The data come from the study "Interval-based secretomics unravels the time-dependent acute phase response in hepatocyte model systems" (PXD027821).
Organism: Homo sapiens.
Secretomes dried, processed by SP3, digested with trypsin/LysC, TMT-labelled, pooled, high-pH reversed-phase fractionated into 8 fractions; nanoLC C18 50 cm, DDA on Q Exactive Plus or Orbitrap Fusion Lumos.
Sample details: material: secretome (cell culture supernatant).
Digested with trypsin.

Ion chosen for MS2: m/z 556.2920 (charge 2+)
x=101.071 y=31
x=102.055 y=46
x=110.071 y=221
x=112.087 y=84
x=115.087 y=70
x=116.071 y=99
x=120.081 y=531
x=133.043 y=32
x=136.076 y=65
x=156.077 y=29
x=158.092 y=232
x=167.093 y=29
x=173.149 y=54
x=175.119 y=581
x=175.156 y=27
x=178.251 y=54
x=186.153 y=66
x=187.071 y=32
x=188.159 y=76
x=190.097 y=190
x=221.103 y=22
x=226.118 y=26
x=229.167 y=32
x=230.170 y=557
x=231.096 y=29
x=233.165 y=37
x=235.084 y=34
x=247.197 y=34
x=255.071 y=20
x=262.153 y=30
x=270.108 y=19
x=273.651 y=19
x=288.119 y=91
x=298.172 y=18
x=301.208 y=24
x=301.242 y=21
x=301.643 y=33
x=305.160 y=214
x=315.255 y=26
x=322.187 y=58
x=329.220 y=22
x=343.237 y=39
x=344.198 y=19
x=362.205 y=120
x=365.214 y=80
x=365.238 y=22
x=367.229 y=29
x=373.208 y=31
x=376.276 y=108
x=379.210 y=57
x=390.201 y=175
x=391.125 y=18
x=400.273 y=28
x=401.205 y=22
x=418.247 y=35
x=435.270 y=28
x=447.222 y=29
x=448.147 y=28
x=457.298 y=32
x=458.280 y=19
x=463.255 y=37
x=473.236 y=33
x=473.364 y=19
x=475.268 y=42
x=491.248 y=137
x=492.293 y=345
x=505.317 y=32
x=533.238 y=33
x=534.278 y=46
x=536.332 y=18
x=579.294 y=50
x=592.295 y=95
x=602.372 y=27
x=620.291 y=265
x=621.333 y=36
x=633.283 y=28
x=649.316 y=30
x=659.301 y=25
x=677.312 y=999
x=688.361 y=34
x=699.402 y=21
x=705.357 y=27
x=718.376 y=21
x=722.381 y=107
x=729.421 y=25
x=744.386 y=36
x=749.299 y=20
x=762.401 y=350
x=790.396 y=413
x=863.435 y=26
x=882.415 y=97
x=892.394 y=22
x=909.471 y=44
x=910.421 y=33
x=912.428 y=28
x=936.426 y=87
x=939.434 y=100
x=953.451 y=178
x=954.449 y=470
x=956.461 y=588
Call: [+229.1629]-C[+57.0215]TEGLFR (confident)
Mods: a TMT 6/10/11-plex tag on the N-terminus and carbamidomethylation on C1 | Theoretical neutral mass: 1110.5695 Da | Precursor mass error: -0.0 ppm | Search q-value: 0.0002 | Protein match: Methyltransferase-like 26 (METTL26, Q96S19) | Residues: 118-124 | Taxon: Homo sapiens | Residues whose order the peaks leave open: none
Peak assignments: y1 (175.119), y2 (322.187), y3 (435.270), y4 (492.293), y5 (621.333), y6 (722.381), b1 (390.201), b2 (491.248), b3 (620.291), b4 (677.312), b5 (790.396), y1-NH3 (158.092), y2-NH3 (305.160), y3-NH3 (418.247), y4-NH3 (475.268), y6-NH3 (705.357), b2-H2O (473.236), b4-H2O (659.301), a1 (362.205), a2 (463.255), a3 (592.295), a4 (649.316), a5 (762.401), internal EG (187.071), internal TE (231.096), internal TEG-H2O (270.108), internal TEG (288.119), internal TEGL (401.205), internal EGLF (447.222), imm E (102.055), imm R-NH3 (112.087), imm F (120.081), imm C(cam) (133.043), intact tag (230.170)